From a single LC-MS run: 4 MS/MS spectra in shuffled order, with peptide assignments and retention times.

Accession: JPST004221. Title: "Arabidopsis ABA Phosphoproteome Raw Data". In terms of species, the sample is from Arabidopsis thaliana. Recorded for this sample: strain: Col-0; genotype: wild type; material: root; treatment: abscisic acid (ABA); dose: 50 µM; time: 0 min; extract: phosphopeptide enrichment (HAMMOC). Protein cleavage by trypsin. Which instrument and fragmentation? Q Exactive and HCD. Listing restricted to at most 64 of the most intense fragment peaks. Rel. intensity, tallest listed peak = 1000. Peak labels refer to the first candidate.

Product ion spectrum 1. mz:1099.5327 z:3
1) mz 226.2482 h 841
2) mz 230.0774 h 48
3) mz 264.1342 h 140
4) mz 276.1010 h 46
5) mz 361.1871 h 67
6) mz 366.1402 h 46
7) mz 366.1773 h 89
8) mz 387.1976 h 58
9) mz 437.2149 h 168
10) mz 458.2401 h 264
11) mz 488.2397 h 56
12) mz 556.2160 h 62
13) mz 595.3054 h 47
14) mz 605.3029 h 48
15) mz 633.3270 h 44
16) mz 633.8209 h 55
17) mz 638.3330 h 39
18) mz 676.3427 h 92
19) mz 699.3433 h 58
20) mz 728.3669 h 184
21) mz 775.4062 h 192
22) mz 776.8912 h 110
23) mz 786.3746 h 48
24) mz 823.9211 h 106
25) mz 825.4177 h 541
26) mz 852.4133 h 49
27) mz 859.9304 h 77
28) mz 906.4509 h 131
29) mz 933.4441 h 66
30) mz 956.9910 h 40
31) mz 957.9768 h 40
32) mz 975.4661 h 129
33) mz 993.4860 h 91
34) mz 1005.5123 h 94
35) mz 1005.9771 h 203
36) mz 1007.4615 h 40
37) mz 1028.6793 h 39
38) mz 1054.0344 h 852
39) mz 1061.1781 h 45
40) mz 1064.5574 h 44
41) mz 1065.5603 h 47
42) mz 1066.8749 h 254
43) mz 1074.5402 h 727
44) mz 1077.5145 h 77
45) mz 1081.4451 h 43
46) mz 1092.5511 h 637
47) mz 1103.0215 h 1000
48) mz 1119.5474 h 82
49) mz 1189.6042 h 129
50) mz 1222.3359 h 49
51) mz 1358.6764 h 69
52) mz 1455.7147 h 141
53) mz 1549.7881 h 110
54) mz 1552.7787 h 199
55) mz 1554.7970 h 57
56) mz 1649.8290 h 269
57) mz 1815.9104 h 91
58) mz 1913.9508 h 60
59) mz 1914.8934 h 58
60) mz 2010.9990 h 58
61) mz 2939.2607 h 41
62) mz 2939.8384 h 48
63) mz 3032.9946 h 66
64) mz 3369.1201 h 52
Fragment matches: 387.1976 (y3 +PDR), 699.3433 (y6 +PTN), 786.3746 (y7 +S), 933.4441 (y8 +F), 1119.5474 (y10 +SV), 1358.6764 (y13 +PAA), 1455.7147 (y14 +P), 728.3669 (y14²⁺), 1552.7787 (y15 +P), 776.8912 (y15²⁺), 1649.8290 (y16 +P), 825.4177 (y16²⁺), 1005.9771 (y19²⁺ +PPS(ph)), 1103.0215 (y21²⁺ +PP), 366.1773 (b3 +VEH), 437.2149 (b4 +A), 605.3029 (b6 +PA), 676.3427 (b7 +A), 775.4062 (b8 +V), 906.4509 (b9 +M), 993.4860 (b10 +S), 1092.5511 (b11 +V), 1189.6042 (b12 +P), 595.3054 (b12²⁺), 859.9304 (y17-H3PO4²⁺), 1815.9104 (y18-H3PO4), 956.9910 (y19-H3PO4²⁺), 1005.5123 (y20-H3PO4²⁺), 1054.0344 (y21-H3PO4²⁺), 975.4661 (b10-H2O), 488.2397 (b10-H2O²⁺), 1074.5402 (b11-H2O), 1549.7881 (b16-H3PO4), 823.9211 (b17-H3PO4²⁺), 1064.5574 (a11), 1066.8749 (precursor-H3PO4³⁺), 556.2160 (int PPPPS(ph)), 1065.5603 (a11 M+1)
ID: VEHAPAAVMSVPPPPS(ph)PPPPAASVFSPTNPDR (near certain, 99%)
RT: 102.0 min

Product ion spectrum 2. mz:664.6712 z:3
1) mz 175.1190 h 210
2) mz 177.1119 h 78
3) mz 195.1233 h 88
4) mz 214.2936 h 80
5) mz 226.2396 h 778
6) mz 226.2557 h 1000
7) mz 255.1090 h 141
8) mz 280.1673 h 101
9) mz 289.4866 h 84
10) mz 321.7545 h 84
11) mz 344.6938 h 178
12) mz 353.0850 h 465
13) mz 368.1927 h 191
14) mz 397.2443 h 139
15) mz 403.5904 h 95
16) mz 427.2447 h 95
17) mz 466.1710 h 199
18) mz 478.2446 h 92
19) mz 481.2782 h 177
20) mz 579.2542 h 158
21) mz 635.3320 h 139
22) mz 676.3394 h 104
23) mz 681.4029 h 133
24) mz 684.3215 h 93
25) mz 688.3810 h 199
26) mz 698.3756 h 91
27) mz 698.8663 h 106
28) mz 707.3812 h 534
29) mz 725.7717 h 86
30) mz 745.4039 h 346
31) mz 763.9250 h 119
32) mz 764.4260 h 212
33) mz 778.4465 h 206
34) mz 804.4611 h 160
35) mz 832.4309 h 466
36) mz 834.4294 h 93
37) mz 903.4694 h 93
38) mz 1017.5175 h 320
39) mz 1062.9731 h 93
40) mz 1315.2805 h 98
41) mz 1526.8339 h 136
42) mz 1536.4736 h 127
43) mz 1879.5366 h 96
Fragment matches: 175.1190 (y1 +R), 478.2446 (y4 +M(ox)GV), 688.3810 (y6 +PL), 344.6938 (y6²⁺), 745.4039 (y7 +G), 832.4309 (y8 +S), 903.4694 (y9 +A), 1017.5175 (y10 +N), 707.3812 (y14²⁺), 1526.8339 (y15 +L), 763.9250 (y15²⁺), 353.0850 (b3 +S(ph)GQ), 466.1710 (b4 +L), 579.2542 (b5 +L), 681.4029 (y7-CH4SO), 698.3756 (y14-H2O²⁺), 698.8663 (y14-NH3²⁺), 255.1090 (b3-H3PO4), 368.1927 (b4-H3PO4), 481.2782 (b5-H3PO4), 778.4465 (b8-H3PO4), 397.2443 (int PSLV), 764.4260 (y15²⁺ M+1)
ID: S(ph)GQLLPSLVNASGPLM(ox)GVR (near certain, 99%)
RT: 108.4 min

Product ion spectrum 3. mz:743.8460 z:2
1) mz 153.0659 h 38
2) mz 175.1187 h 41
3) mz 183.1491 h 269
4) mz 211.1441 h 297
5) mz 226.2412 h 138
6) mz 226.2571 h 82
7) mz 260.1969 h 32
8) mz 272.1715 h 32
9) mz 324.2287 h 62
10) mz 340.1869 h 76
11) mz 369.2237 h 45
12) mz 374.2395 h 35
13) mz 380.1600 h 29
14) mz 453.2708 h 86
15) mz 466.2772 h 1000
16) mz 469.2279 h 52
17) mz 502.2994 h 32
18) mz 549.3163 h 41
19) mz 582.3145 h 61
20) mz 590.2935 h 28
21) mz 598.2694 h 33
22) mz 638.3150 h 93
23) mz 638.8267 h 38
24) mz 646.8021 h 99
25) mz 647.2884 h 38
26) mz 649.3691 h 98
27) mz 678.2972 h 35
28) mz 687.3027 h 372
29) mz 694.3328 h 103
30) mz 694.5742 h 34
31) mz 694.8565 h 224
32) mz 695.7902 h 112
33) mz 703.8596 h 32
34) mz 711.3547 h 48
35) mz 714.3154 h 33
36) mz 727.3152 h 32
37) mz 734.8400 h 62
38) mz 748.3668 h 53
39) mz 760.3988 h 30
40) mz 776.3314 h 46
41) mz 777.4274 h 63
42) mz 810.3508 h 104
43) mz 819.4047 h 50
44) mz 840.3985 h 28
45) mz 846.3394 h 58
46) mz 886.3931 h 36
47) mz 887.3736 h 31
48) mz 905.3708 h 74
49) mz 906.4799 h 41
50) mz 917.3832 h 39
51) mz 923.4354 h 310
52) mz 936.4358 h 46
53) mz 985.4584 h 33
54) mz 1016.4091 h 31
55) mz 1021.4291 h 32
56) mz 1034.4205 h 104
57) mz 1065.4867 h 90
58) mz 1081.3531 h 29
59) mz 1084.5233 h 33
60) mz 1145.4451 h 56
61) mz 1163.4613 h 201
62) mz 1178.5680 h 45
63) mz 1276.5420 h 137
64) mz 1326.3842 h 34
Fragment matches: 175.1187 (y1 +R), 272.1715 (y2 +P), 369.2237 (y3 +P), 466.2772 (y4 +P), 647.2884 (y5 +T(ph)), 776.3314 (y6 +E), 905.3708 (y7 +E), 1034.4205 (y8 +E), 1163.4613 (y9 +E), 1276.5420 (y10 +I), 687.3027 (y11²⁺ +P), 211.1441 (b2 +LP), 324.2287 (b3 +I), 453.2708 (b4 +E), 582.3145 (b5 +E), 711.3547 (b6 +E), 840.3985 (b7 +E), 549.3163 (y5-H3PO4), 380.1600 (y6-NH3²⁺), 887.3736 (y7-H2O), 936.4358 (y8-H3PO4), 1016.4091 (y8-H2O), 1065.4867 (y9-H3PO4), 1145.4451 (y9-H2O), 1178.5680 (y10-H3PO4), 638.3150 (y11-H3PO4²⁺), 678.2972 (y11-H2O²⁺), 923.4354 (b8-H3PO4), 183.1491 (a2), 694.8565 (precursor-H3PO4²⁺), 734.8400 (precursor-H2O²⁺), 340.1869 (int PIE), 469.2279 (int PIEE), 598.2694 (int PIEEE), 727.3152 (int PIEEEE)
ID: LPIEEEET(ph)PPPR (near certain, 99%)
RT: 53.4 min

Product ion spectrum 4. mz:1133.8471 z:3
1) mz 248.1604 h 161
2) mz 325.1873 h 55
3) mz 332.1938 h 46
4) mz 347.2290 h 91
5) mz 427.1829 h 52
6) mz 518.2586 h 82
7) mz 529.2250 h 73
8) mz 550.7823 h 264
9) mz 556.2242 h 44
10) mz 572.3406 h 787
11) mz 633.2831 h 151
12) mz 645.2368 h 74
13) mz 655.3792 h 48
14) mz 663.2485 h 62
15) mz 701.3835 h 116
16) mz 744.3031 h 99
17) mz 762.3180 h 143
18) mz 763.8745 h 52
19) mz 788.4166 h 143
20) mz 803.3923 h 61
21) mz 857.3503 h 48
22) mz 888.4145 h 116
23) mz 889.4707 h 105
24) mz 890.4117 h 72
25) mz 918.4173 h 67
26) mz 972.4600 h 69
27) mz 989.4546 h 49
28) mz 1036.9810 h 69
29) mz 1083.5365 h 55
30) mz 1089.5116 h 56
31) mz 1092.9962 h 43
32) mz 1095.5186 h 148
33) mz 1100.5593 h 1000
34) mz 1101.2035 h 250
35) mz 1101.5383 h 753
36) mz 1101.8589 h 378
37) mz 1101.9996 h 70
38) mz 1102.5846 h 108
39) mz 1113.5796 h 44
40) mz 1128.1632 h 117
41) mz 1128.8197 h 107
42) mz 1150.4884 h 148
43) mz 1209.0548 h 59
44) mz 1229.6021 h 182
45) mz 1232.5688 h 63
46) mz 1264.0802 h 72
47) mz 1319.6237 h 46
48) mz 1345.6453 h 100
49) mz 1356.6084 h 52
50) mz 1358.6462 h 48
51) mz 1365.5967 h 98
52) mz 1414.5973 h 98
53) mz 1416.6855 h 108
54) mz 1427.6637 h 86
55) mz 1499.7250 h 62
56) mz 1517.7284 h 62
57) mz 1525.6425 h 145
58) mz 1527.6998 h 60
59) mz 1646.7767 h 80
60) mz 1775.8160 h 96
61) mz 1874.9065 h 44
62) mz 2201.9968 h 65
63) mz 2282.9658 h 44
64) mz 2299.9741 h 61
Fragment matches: 248.1604 (y2 +TK), 347.2290 (y3 +V), 572.3406 (y5 +PQ), 701.3835 (y6 +E), 788.4166 (y7 +S), 889.4707 (y8 +T), 1100.5593 (y10 +PN), 550.7823 (y10²⁺), 1229.6021 (y11 +E), 1358.6462 (y12 +E), 1525.6425 (y13 +S(ph)), 663.2485 (b6), 762.3180 (b7 +V), 890.4117 (b8 +K), 1232.5688 (b12), 1345.6453 (b13 +I), 1416.6855 (b14 +A), 1517.7284 (b15 +T), 1646.7767 (b16 +E), 1775.8160 (b17 +E), 888.4145 (b17²⁺), 2299.9741 (b21), 1150.4884 (b21²⁺), 1414.5973 (b26²⁺), 1083.5365 (y10-NH3), 1427.6637 (y13-H3PO4), 763.8745 (y14-H3PO4²⁺), 645.2368 (b6-H2O), 744.3031 (b7-H2O), 1499.7250 (b15-H2O), 972.4600 (b19-H3PO4²⁺), 1036.9810 (b20-H3PO4²⁺), 2201.9968 (b21-H3PO4), 1527.6998 (b29-H3PO4²⁺), 1128.1632 (precursor-NH3³⁺), 325.1873 (int PQV), 529.2250 (int PNTSE)
ID: ESSTEEVKPSASIATEEVS(ph)EEPNTSEPQVTK (near certain, 99%)
RT: 66.5 min